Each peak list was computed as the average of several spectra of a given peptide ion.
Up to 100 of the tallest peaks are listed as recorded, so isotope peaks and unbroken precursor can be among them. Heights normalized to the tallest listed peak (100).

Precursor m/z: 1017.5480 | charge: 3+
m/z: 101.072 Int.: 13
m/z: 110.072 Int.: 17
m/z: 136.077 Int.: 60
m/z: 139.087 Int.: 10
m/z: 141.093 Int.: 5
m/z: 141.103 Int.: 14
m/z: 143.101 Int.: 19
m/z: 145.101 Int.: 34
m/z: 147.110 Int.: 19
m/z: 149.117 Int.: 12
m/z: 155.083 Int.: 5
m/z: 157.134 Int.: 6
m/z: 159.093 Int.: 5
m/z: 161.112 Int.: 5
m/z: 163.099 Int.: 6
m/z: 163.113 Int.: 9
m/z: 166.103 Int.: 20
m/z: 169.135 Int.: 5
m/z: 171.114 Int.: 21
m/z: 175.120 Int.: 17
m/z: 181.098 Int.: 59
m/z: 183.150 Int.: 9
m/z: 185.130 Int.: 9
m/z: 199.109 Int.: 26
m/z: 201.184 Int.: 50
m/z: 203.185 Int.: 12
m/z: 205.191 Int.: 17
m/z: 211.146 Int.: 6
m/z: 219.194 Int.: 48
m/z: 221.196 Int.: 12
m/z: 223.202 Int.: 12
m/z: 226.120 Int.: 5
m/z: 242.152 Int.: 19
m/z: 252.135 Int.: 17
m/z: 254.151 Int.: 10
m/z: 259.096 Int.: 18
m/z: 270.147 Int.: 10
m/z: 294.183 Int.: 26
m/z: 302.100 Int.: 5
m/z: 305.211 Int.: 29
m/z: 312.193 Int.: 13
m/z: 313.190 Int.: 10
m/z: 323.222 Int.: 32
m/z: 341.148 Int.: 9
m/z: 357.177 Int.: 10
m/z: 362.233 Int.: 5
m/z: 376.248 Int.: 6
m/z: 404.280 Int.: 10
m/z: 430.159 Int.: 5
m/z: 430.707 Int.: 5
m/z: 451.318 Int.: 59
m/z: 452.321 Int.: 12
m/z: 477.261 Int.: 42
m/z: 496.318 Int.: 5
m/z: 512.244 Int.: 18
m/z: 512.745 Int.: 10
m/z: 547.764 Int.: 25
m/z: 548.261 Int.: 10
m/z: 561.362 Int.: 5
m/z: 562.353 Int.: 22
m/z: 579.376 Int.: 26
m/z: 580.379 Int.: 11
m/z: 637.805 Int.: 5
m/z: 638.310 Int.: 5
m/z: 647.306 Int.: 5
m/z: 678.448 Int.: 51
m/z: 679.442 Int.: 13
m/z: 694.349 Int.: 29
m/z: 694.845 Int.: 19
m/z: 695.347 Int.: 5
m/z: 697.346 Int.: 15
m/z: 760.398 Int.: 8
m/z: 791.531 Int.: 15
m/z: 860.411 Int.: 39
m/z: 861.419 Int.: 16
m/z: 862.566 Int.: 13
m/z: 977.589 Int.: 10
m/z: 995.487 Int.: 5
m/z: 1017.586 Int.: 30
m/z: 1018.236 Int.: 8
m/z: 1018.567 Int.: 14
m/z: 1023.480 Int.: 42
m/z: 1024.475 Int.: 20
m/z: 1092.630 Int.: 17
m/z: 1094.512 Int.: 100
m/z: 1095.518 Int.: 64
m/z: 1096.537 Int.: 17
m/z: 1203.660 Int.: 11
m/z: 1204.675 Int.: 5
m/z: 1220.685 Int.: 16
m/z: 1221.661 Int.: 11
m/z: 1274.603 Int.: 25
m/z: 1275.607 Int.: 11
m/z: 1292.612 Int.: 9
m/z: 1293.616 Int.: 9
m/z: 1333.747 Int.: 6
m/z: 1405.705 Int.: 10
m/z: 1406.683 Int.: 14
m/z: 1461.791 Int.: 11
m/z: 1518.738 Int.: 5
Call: [+304.2054]-GN[+0.9840]GYYYAPTLLAGALQDDAIVQK[+304.2054]
Assignment confidence: 0.99
Modifications: an iTRAQ 8-plex tag on the N-terminus, deamidation on N2 and an iTRAQ 8-plex tag on K23
Molecular formula: C125[13C]14H216N32[15N]2O42
Calculated monoisotopic mass: 3049.6222 Da
Backbone bonds with an ion: 17 of 22
Source protein: Gamma-aminobutyraldehyde dehydrogenase (patD, P77674)
Residues: 355-377
Protein's organism: Escherichia coli
Order not fixed by the main ion series: G3-Y4, P8-T9, L11-A14
Ions assigned:
b7+ 1094.512
b7+ isotope 1095.518
imm(Y) 136.077
y1+ 451.318
y3+ 678.448
b2+ 477.261
b6+ 1023.480
b5+ 860.411
cleaved tag 305.211
internal PTL-H2O 294.183
y2+ 579.376
b9-H2O+ 1274.603
y2-NH3+ 562.353
b6+ isotope 1024.475
internal LAG 242.152
b7+ 2nd isotope 1096.537
internal APT-H2O 252.135
y7+ 1092.630
y8+ 1220.685
b5+ isotope 861.419
b4+ 697.346
y4+ 791.531
imm(Q) 101.072
y5+ 862.566
internal PTL 312.193
y3+ isotope 679.442
y1+ isotope 452.321
b9-H2O+ isotope 1275.607
y8-NH3+ 1203.660
y2+ isotope 580.379
internal LQD 357.177
b10+ 1405.705
internal APT 270.147
y6+ 977.589
internal ALQ 313.190
b9+ 1292.612
b9+ isotope 1293.616
y9+ 1333.747
b1+ 362.233
y2-H2O+ 561.362
y8-NH3+ isotope 1204.675
internal PTLLA 496.318
internal DDA 302.100
internal QDDA 430.159
a6+ 995.487

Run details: The material is from Escherichia coli. The data were collected using HCD fragmentation.